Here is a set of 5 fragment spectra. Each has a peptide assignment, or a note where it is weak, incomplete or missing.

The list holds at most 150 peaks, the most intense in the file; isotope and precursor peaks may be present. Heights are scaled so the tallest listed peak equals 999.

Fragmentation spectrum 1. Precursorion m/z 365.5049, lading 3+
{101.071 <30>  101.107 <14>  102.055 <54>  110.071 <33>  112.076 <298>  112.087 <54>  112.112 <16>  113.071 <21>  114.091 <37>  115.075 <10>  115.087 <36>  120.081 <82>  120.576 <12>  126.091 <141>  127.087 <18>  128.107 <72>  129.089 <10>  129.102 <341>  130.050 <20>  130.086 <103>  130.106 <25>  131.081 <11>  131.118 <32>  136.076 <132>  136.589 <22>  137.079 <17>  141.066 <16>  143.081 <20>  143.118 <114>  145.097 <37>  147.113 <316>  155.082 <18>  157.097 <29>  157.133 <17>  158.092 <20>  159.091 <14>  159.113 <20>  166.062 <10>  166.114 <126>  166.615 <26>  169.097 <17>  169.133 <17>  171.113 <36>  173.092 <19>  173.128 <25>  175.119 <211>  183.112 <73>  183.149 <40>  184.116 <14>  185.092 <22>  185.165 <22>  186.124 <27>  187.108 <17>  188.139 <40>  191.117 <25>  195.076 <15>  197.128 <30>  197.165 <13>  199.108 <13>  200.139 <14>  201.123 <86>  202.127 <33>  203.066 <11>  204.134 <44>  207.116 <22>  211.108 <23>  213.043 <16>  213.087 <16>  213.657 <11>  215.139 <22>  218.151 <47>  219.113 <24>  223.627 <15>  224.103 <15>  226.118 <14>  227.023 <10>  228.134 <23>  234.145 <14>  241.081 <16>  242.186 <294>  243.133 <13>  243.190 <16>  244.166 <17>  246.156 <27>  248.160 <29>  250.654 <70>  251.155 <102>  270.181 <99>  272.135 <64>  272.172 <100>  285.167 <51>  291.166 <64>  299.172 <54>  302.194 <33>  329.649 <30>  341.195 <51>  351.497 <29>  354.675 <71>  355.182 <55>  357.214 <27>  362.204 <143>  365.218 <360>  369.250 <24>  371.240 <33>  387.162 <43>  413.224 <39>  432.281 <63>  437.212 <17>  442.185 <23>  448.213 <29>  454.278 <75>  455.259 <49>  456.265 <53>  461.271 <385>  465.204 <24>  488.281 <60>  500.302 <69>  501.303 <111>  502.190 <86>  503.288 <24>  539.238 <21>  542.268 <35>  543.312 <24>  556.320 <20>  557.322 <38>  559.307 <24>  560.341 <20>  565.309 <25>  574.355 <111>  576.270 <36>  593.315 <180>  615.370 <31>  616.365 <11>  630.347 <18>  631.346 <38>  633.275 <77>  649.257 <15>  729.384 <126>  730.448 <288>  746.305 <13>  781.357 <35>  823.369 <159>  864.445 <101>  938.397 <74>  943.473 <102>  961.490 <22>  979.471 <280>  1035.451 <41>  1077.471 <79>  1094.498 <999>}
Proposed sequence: RDDRDFDR
Estimated probability: 45%
Also possible: -
Ions assigned:
m/z 112.087: Imm-R-NH3
m/z 120.081: Imm-F
m/z 158.092: y1-NH3
m/z 175.119: y1
m/z 219.113: y3++
m/z 272.135: b2
m/z 329.649: b5++
m/z 354.675: y5++
m/z 387.162: b3
m/z 437.212: y3
m/z 823.369: y6
m/z 938.397: y7
m/z 1094.498: precursor

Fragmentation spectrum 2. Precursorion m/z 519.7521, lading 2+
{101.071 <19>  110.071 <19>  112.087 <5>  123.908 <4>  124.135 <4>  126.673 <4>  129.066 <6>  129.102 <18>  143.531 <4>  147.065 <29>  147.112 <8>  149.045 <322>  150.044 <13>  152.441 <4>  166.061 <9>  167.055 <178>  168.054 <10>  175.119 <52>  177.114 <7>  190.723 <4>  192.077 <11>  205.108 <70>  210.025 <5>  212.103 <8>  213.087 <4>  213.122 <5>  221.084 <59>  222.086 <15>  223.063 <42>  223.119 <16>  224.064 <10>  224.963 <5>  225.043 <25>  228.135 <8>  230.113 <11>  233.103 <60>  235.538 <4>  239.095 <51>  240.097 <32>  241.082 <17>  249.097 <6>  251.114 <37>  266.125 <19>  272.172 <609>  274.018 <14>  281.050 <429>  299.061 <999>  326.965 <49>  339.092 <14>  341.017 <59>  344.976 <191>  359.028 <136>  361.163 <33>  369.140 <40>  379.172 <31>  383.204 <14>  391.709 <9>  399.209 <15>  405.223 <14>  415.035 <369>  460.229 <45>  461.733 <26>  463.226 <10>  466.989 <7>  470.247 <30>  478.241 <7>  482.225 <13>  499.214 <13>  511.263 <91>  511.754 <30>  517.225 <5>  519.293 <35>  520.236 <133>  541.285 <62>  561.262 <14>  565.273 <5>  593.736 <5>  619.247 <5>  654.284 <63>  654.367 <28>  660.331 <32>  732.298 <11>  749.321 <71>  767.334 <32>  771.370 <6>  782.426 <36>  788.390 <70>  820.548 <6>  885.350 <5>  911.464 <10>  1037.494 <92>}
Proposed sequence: (+42.01)-AHQVSSDPR
Estimated probability: 85%
Also possible: -
Formula: C42H67N15O16 | Theoretical neutral mass: 1037.4890 Da | Share of listed intensity explained: 22% | Bond coverage: 7 of 8 | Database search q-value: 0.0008
Ions assigned:
m/z 101.071: Imm-Q
m/z 110.071: Imm-H
m/z 112.087: Imm-R-NH3
m/z 175.119: y1
m/z 223.119: a2
m/z 233.103: b2-H2O
m/z 251.114: b2
m/z 272.172: y2
m/z 361.163: b3-H2O
m/z 379.172: b3
m/z 460.229: b4-H2O
m/z 463.226: y8++
m/z 478.241: b4
m/z 561.262: y5
m/z 565.273: b5
m/z 660.331: y6
m/z 749.321: b7-H2O
m/z 767.334: b7
m/z 771.370: y7-NH3
m/z 788.390: y7

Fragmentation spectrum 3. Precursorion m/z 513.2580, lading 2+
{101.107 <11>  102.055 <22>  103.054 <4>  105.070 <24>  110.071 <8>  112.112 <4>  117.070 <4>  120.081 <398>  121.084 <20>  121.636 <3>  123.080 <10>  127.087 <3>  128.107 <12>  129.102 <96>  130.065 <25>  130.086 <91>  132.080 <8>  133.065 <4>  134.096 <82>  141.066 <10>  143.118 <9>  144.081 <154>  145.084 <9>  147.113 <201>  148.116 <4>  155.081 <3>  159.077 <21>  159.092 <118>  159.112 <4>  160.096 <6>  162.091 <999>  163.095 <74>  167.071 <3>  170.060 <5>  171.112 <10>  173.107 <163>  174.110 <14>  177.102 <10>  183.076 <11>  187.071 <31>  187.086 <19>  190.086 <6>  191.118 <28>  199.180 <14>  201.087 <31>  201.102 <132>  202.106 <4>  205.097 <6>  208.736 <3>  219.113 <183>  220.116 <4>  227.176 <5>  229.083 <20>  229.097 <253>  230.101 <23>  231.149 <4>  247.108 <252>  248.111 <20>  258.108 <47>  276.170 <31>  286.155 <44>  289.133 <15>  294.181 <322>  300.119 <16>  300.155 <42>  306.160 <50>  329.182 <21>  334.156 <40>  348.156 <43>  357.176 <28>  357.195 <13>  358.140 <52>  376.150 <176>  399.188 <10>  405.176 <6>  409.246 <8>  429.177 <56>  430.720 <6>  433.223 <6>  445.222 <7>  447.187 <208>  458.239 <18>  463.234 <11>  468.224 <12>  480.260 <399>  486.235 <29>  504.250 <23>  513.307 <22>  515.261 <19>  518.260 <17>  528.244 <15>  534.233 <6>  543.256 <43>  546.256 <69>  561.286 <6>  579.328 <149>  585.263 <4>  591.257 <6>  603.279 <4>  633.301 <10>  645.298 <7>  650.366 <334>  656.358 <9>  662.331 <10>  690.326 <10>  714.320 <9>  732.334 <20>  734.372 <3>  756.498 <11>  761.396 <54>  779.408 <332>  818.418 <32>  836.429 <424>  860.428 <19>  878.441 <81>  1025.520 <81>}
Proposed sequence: (+42.01)-FGEAVWFK
Estimated probability: 80%
Also possible: -
Ions assigned:
m/z 101.107: Imm-K
m/z 102.055: Imm-E
m/z 120.081: Imm-F
m/z 121.084: Imm-F isotope
m/z 129.102: y1-H2O
m/z 130.086: y1-NH3
m/z 143.118: int. AV-CO
m/z 147.113: y1
m/z 148.116: y1 isotope
m/z 159.077: int. GE-CO
m/z 159.092: Imm-W
m/z 160.096: Imm-W isotope
m/z 162.091: a1
m/z 163.095: a1 isotope
m/z 171.112: int. AV
m/z 183.076: int. EA-H2O
m/z 187.071: int. GE
m/z 190.086: b1
m/z 201.087: int. EA
m/z 219.113: a2
m/z 220.116: a2 isotope
m/z 229.097: b2-H2O
m/z 230.101: b2-H2O isotope
m/z 247.108: b2
m/z 248.111: b2 isotope
m/z 258.108: int. GEA
m/z 276.170: y2-H2O
m/z 286.155: int. VW
m/z 294.181: y2
m/z 300.155: int. EAV
m/z 306.160: int. WF-CO
m/z 334.156: int. WF
m/z 348.156: a3
m/z 357.176: int. GEAV
m/z 358.140: b3-H2O
m/z 376.150: b3
m/z 429.177: b4-H2O
m/z 433.223: int. VWF
m/z 447.187: b4
m/z 463.234: y3-NH3
m/z 480.260: y3
m/z 486.235: int. EAVW
m/z 504.250: precursor-H2O++
m/z 518.260: a5
m/z 528.244: b5-H2O
m/z 546.256: b5
m/z 579.328: y4
m/z 650.366: y5
m/z 714.320: b6-H2O
m/z 732.334: b6
m/z 761.396: y6-H2O
m/z 779.408: y6
m/z 818.418: y7-H2O
m/z 836.429: y7

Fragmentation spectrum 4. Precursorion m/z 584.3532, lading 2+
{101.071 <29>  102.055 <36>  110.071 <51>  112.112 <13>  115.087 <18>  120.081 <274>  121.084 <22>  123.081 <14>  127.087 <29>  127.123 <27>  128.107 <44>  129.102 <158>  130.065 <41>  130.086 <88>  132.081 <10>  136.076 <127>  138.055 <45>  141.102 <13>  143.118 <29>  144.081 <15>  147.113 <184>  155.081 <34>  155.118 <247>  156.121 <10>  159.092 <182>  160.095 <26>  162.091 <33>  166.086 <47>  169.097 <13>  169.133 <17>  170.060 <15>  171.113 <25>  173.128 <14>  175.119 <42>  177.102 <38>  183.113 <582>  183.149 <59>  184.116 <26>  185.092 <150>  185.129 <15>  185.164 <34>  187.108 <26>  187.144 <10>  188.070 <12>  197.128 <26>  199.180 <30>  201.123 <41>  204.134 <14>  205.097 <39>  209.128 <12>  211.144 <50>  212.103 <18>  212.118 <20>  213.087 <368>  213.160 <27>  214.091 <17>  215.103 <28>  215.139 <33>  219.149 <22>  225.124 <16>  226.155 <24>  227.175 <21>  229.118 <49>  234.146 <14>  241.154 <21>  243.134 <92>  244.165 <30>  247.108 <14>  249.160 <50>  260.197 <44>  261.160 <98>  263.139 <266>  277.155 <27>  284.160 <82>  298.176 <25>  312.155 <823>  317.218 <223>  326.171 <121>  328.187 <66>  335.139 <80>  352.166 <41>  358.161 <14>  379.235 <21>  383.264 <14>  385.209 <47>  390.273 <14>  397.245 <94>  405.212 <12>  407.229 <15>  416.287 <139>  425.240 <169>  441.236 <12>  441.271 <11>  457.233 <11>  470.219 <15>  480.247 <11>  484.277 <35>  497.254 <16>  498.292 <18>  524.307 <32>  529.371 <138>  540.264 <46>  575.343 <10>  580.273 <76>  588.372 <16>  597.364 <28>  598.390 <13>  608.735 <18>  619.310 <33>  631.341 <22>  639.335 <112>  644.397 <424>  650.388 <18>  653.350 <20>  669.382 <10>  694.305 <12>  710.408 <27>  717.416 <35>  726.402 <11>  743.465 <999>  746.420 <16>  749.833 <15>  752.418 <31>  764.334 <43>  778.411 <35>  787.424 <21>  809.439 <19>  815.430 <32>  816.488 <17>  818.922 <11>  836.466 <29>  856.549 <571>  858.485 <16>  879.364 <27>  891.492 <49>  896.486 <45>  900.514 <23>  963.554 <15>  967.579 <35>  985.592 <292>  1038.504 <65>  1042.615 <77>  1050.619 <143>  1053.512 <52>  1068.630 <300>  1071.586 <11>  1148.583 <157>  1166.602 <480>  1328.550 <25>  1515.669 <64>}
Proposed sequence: (+26.02)-VGEIVDIVGLK
Estimated probability: 70%
Also possible: -
Ions assigned:
m/z 102.055: Imm-E
m/z 129.102: y1-H2O
m/z 130.086: y1-NH3
m/z 143.118: int. GL-CO
m/z 147.113: y1
m/z 155.118: a2
m/z 156.121: a2 isotope
m/z 171.113: int. GL
m/z 183.113: b2
m/z 184.116: b2 isotope
m/z 185.164: int. IV-CO
m/z 187.108: int. VD-CO
m/z 201.123: int. DI-CO
m/z 213.160: int. IV
m/z 215.103: int. VD
m/z 215.139: int. EI-CO
m/z 225.124: int. EI-H2O
m/z 229.118: int. DI
m/z 243.134: int. EI
m/z 260.197: y2
m/z 284.160: a3
m/z 312.155: b3
m/z 317.218: y3
m/z 328.187: int. IVD
m/z 383.264: int. IVGL
m/z 385.209: int. DIVG
m/z 397.245: a4
m/z 407.229: b4-H2O
m/z 416.287: y4
m/z 425.240: b4
m/z 441.271: int. IVDI
m/z 524.307: b5
m/z 529.371: y5
m/z 575.343: precursor-H2O++
m/z 639.335: b6
m/z 644.397: y6
m/z 743.465: y7
m/z 752.418: b7
m/z 856.549: y8
m/z 967.579: y9-H2O
m/z 985.592: y9
m/z 1042.615: y10

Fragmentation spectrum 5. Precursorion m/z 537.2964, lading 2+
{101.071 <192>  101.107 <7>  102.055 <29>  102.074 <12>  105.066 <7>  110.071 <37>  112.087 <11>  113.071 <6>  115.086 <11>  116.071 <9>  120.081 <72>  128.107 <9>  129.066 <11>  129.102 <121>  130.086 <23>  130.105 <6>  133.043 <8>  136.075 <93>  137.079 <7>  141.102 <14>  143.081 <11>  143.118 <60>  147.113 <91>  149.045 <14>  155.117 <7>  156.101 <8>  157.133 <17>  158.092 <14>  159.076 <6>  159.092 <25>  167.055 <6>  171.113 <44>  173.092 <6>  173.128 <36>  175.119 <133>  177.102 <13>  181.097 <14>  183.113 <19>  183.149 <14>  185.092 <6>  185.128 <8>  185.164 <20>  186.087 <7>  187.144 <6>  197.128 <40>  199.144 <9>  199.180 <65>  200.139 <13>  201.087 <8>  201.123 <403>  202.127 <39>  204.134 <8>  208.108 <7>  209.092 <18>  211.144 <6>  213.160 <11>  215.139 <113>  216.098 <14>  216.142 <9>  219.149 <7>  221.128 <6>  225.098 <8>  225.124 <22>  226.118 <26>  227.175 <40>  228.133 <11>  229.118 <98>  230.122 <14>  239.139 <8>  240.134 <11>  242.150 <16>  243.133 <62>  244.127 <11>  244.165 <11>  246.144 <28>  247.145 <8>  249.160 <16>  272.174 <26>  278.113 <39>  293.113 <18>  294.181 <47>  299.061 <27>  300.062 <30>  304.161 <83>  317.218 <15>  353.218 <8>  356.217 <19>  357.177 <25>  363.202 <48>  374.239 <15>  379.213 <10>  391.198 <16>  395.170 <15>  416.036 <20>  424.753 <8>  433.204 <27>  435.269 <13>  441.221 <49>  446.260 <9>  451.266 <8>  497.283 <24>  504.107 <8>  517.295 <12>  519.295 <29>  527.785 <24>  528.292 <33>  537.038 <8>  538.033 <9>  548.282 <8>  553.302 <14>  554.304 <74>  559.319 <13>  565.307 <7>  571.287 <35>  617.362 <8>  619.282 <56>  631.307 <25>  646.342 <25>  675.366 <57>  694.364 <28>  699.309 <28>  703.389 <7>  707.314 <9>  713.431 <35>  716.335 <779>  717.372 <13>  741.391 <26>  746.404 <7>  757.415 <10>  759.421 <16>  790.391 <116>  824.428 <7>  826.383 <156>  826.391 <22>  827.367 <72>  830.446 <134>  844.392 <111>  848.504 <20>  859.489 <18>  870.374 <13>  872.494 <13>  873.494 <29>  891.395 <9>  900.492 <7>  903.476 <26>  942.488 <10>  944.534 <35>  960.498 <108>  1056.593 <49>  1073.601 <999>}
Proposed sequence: ELLYLHER via the M+1 peak
Estimated probability: 85%
Also possible: -
Formula: C49H77N13O14 | Theoretical neutral mass: 1071.5713 Da | Share of listed intensity explained: 14% | Bond coverage: 6 of 7 | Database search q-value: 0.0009
Ions assigned:
m/z 102.055: a1
m/z 110.071: Imm-H
m/z 112.087: Imm-R-NH3
m/z 136.075: Imm-Y
m/z 137.079: Imm-Y isotope
m/z 158.092: y1-NH3
m/z 175.119: y1
m/z 215.139: a2
m/z 216.142: a2 isotope
m/z 225.124: b2-H2O
m/z 243.133: b2
m/z 304.161: y2
m/z 356.217: b3
m/z 441.221: y3
m/z 527.785: precursor-H2O++
m/z 554.304: y4
m/z 717.372: y5
m/z 830.446: y6
Probably co-isolated: IGIDGTADAIK (2+), giving y1 147.113, b2 171.113, y4 446.260, y5 517.295, y7 675.366, y8 790.391, y9 903.476, y10 960.498

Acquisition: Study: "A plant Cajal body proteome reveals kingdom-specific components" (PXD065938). Sample source (organism): Nicotiana benthamiana. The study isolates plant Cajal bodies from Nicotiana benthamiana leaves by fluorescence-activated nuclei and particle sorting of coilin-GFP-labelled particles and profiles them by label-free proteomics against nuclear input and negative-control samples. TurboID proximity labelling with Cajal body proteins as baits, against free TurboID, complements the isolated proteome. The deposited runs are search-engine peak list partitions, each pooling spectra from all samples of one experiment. Digested with trypsin. Peaks come from MaxQuant's processed lists, in which most multiply charged fragments are given as 1+.